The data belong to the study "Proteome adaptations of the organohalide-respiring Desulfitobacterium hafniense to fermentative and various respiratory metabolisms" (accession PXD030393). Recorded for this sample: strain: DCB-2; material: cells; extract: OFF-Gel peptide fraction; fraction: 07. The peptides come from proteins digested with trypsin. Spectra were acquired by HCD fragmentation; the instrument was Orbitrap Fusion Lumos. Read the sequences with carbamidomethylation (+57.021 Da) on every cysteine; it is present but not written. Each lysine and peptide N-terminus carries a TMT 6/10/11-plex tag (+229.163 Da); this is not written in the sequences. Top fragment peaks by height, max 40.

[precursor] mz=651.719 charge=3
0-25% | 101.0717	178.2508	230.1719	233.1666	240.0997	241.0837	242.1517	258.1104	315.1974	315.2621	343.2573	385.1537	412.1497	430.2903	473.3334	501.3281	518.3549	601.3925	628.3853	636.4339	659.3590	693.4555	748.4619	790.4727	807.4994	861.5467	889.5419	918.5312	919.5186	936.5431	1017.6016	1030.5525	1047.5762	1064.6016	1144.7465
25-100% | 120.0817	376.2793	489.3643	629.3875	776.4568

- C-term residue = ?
  K = lysine.

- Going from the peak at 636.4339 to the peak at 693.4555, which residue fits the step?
  The separation is 57.0216, consistent with glycine (G) at residue mass 57.0215.

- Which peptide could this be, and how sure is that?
    LSAQFLQENGFIK (prob. 99%)

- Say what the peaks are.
    101.0717 immonium Q
  120.0817 immonium F
  230.1719 cleaved tag
  240.0997 int. QE-H2O
  242.1517 int. LQ
  258.1104 int. QE
  315.2621 a1
  343.2573 b1
  376.2793 y1
  430.2903 b2
  473.3334 a3
  489.3643 y2
  501.3281 b3
  601.3925 a4
  629.3875 b4
  636.4339 y3
  693.4555 y4
  748.4619 a5
  776.4568 b5
  790.4727 y5-NH3
  807.4994 y5
  861.5467 a6
  889.5419 b6
  918.5312 y6-H2O
  919.5186 y6-NH3
  936.5431 y6
  1017.6016 b7
  1047.5762 y7-NH3
  1064.6016 y7

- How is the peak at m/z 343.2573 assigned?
  The annotation at m/z 343.2573 is b1, which stands for the first residue (L), charge 1+.

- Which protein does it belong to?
  Aliphatic sulfonates family ABC transporter, periplsmic ligand-binding protein (Dhaf_3641, B8FQX1), residues 304 to 316.

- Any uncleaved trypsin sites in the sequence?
  It has none.

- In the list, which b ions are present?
  b1, b2, b3, b4, b5, b6 and b7.